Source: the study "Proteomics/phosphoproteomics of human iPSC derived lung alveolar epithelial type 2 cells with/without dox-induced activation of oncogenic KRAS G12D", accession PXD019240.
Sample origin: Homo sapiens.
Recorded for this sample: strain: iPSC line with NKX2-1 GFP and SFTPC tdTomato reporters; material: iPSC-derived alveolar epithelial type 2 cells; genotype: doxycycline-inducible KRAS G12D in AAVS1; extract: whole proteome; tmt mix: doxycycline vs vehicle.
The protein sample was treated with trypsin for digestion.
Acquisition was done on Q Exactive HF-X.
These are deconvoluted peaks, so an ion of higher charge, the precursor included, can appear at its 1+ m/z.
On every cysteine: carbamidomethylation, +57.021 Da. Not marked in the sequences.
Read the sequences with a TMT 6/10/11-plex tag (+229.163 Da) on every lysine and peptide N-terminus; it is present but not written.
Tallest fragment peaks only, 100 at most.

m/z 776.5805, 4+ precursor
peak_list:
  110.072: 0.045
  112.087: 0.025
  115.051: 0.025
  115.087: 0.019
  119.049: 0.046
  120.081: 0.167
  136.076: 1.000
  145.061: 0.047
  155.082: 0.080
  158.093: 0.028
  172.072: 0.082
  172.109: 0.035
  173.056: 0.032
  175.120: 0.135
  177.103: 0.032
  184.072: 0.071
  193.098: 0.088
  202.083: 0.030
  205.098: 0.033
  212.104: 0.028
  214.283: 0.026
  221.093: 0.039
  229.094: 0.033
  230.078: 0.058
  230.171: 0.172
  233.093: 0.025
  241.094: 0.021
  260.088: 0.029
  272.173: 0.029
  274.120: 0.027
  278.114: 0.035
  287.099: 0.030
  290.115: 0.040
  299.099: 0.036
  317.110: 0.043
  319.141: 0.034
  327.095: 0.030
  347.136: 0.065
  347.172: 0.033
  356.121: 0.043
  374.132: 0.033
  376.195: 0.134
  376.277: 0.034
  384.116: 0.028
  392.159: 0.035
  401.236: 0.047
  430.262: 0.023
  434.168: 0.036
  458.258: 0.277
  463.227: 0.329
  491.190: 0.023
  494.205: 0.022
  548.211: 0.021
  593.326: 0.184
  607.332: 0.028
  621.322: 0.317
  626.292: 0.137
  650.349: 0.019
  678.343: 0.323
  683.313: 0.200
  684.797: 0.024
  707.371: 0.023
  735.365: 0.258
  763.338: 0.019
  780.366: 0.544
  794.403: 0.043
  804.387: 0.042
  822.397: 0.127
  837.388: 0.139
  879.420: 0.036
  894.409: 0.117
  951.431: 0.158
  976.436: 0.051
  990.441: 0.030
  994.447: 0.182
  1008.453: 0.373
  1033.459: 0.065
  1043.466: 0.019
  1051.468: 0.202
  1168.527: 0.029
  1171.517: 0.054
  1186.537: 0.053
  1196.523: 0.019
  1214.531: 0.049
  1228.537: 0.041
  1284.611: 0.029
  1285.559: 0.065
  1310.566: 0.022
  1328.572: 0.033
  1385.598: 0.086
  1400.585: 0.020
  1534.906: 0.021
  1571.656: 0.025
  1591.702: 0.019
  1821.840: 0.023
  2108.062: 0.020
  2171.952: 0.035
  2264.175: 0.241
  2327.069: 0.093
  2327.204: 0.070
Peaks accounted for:
  175.120 y1
  376.195 y4
  463.227 y5
  626.292 y6
  683.313 y7
  780.366 y8
  837.388 y9
  894.409 y10
  951.431 y11
  1008.453 y12
  1171.517 y13
  1228.537 y14
  1285.559 y15
  1400.585 y16
  1571.656 y18
  401.236 b3
  458.258 b4
  621.322 b5
  678.343 b6
  735.365 b7
  822.397 b8
  879.420 b9
  994.447 b10
  1051.468 b11
  1214.531 b12
  1328.572 b13
  1385.598 b14
  158.093 y1-NH3
  763.338 y8-NH3
  990.441 y12-H2O
  804.387 b8-H2O
  976.436 b10-H2O
  1033.459 b11-H2O
  1196.523 b12-H2O
  1310.566 b13-H2O
  430.262 a4
  593.326 a5
  650.349 a6
  707.371 a7
  794.403 a8
  1186.537 a12
  115.051 int(GG)
  145.061 int(GS)
  155.082 int(GP)
  172.072 int(NG)
  173.056 int(GD)
  177.103 int(GF-CO)
  184.072 int(GGS-H2O)
  193.098 int(GY-CO)
  202.083 int(GGS)
  205.098 int(GF)
  212.104 int(GGP)
  221.093 int(GY)
  229.094 int(GGGG)
  230.078 int(ND)
  260.088 int(SGD)
  278.114 int(YN)
  287.099 int(GND)
  317.110 int(GSGD)
  319.141 int(NGF)
  392.159 int(GYNG)
  434.168 int(FGND)
  112.087 Imm-R-NH3
  120.081 Imm-F
  136.076 Imm-Y
  230.171 intact tag
Best candidate: GGGGYGGSGDGYNGFGNDGGYGGGGPGYSGGSR
Confidence: 0.99
Chemical formula: C127[13C]4H180N39[15N]O49; Theoretical neutral mass: 3102.2927 Da; Precursor error: +0.1 ppm; Share of listed intensity explained: 85%; Backbone bonds with an ion: 27 of 32; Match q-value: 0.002; Taxon: Homo sapiens; Neutral mass: 3102.293 Da